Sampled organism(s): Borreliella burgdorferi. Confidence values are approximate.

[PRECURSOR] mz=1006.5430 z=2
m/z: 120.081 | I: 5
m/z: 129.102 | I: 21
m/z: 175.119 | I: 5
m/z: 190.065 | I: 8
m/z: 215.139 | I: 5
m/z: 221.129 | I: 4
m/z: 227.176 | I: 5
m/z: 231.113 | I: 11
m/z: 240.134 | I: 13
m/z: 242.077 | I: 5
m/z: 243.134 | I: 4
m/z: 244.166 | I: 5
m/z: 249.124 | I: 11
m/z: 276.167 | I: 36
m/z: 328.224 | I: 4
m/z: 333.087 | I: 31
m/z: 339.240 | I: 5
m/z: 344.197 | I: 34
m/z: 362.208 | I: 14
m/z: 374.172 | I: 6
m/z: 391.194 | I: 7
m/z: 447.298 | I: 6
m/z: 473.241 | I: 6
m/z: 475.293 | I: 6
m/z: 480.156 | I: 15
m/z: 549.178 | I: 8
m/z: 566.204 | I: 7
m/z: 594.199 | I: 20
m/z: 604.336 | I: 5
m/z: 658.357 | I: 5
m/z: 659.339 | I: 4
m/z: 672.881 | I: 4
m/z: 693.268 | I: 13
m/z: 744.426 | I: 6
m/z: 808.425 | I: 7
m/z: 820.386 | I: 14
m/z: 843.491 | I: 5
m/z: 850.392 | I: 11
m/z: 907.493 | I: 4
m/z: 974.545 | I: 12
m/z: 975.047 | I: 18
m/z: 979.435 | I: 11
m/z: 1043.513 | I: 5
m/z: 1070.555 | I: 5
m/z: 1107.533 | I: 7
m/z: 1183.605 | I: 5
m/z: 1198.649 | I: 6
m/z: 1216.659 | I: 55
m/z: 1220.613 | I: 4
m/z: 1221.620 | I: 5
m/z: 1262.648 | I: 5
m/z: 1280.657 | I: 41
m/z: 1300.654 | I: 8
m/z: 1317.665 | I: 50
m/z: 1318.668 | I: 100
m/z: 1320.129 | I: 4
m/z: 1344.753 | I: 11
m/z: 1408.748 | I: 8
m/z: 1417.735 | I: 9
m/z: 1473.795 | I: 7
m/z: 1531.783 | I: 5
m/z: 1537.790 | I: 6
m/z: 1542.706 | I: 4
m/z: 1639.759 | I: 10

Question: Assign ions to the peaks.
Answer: y7 (808.43); y8 (907.49); y10 (1183.61); y11 (1280.66); y12 (1408.75); y13 (1537.79); b2 (249.12); b3 (362.21); b4 (475.29); b5 (604.34); y1-H2O (129.10); y7-CH4SO (744.43); y8-CH4SO (843.49); y11-CH4SO (1216.66); y11-H2O (1262.65); y12-CH4SO (1344.75); y13-CH4SO (1473.80); b2-H2O (231.11); b3-H2O (344.20); a2 (221.13); a4 (447.30); precursor-CH4SO²⁺ (974.55); internal-TLL (328.22); internal-PFE (374.17); internal-PFEV (473.24); internal-PFEVGK (658.36); imm. F (120.08); precursor-CH4SO²⁺ 13C (975.05)

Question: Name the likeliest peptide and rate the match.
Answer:
- FTLLEKPFEVGKEM(ox)SIK: 0.99

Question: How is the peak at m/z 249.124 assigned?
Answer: It is b2 at m/z 249.124: the first 2 residues (FT), charge 1+.

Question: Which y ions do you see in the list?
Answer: y7, y8, y10, y11, y12 and y13.

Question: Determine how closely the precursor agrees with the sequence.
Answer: The theoretical m/z is 1006.5423, which gives an error of +0.7 ppm.